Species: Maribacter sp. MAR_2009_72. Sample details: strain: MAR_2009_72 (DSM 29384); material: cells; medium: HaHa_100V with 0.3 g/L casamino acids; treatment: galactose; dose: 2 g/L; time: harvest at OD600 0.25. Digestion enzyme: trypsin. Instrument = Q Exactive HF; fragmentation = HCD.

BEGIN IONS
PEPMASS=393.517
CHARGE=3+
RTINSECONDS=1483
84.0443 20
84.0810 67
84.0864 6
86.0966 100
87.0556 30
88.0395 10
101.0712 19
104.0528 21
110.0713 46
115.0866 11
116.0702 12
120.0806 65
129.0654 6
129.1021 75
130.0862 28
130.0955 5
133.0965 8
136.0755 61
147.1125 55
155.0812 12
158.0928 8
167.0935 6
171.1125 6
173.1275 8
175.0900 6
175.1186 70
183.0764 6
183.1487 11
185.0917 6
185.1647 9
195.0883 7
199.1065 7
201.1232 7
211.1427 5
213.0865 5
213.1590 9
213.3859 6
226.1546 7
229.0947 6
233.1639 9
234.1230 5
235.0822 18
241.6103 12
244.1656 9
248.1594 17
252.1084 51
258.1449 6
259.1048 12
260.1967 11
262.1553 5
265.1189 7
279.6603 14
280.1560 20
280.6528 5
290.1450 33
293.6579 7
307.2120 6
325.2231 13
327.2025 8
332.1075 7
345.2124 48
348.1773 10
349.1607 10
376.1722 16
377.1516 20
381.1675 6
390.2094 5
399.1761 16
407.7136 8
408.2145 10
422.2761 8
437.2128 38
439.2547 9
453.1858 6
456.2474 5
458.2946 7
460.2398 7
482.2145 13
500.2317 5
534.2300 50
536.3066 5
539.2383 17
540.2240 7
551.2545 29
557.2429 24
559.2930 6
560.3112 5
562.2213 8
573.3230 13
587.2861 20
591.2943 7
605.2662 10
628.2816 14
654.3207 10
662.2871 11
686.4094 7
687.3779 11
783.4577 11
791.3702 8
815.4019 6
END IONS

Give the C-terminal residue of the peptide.
Arginine, symbol R.

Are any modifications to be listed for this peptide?
Negative.

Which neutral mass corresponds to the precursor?
1177.529 Da. Working: subtract the proton mass 1.00728 from the m/z, then multiply by 3.

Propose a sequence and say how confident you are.
1) NHFTGANFDR: confident, 99%

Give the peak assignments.
175.1186: y1
290.1450: y2
437.2128: y3
551.2545: y4
252.1084: b2
399.1761: b3
557.2429: b5
628.2816: b6
158.0928: y1-NH3
534.2300: y4-NH3
605.2662: y5-NH3
662.2871: y6-NH3
235.0822: b2-NH3
381.1675: b3-H2O
482.2145: b4-H2O
241.6103: b4-H2O++
539.2383: b5-H2O
540.2240: b5-NH3
87.0556: a1
88.0395: immonium D
110.0713: immonium H
120.0806: immonium F

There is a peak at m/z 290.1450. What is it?
The peak at m/z 290.1450 is y2: the last 2 residues (DR), charge 1+.

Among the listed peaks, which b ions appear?
b2, b3, b5 and b6.